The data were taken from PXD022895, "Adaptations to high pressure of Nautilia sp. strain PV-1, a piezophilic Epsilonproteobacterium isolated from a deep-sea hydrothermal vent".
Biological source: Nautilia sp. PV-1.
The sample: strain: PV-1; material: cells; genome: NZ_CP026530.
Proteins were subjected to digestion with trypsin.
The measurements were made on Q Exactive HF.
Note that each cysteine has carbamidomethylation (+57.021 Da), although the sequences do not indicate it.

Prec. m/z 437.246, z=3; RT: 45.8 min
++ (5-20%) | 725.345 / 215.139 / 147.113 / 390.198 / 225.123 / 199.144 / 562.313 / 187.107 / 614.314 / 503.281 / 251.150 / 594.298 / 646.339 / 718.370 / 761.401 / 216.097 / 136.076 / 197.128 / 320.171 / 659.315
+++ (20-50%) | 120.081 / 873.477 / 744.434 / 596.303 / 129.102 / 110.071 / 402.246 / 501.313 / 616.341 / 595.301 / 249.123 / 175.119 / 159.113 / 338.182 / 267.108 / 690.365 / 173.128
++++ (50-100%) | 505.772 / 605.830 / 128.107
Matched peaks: 175.12 y1 +R | 402.25 y3 +LN | 501.31 y4 +V | 616.34 y5 +D | 744.43 y6 +K | 873.48 y7 +E | 505.77 y8²⁺ +H | 562.31 y9²⁺ +I | 605.83 y10²⁺ +S | 187.11 b2 +VS | 159.11 a2 | 251.15 int IH | 267.11 int HE | 320.17 int SIH-H2O | 338.18 int SIH | 110.07 imm(H)
Peptide candidates:
1) VSIHEKDVLNR - near certain, 99%
Elemental formula: C56H96N18O18
Monoisotopic mass: 1308.7150 Da
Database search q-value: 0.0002
Protein match: Mg2+/Co2+ transport protein (NAMH_0244, B9L7R1)
Precursor neutral mass: 1308.716 Da